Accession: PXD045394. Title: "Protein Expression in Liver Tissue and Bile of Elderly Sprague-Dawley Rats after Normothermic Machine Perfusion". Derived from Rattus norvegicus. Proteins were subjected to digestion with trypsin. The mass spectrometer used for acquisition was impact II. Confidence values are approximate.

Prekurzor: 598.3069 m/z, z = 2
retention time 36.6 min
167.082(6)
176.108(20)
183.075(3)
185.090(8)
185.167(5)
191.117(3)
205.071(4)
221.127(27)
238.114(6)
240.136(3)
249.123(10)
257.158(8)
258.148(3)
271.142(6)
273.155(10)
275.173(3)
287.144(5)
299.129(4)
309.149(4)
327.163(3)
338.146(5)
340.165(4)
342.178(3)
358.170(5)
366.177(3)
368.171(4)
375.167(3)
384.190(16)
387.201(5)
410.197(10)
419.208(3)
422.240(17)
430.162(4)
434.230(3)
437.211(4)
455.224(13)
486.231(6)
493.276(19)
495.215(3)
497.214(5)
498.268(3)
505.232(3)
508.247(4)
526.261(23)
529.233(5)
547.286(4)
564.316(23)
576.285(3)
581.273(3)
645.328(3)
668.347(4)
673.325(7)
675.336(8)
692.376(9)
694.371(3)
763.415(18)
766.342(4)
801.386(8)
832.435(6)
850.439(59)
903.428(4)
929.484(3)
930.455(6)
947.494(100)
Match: FTPSAQAAFQK
Probability correct: 0.99
Molecular formula: C55H82N14O16; Monoisotopic mass: 1194.6033 Da; Mass error: -3.4 ppm; Share of listed intensity explained: 69%; Bonds covered: 8 of 10; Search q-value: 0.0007; Neutral mass: 1194.599 Da; Cleavage: one end was not made by the enzyme; Order not shown by the fragments: F1-T2, Q10-K11
Assigned peaks: {"275.173": "y2", "422.240": "y3", "493.276": "y4", "564.316": "y5", "692.376": "y6", "763.415": "y7", "850.439": "y8", "947.494": "y9", "249.123": "b2", "258.148": "y2-17", "547.286": "y5-17", "675.336": "y6-17", "832.435": "y8-18", "929.484": "y9-18", "930.455": "y9-17", "486.231": "b5-18", "903.428": "b9-18", "221.127": "a2", "167.082": "int(PS-18)", "185.090": "int(PS)", "271.142": "int(AQA)", "342.178": "int(AQAA)", "358.170": "int(SAQA)", "384.190": "int(PSAQ)", "455.224": "int(PSAQA)", "526.261": "int(PSAQAA)"}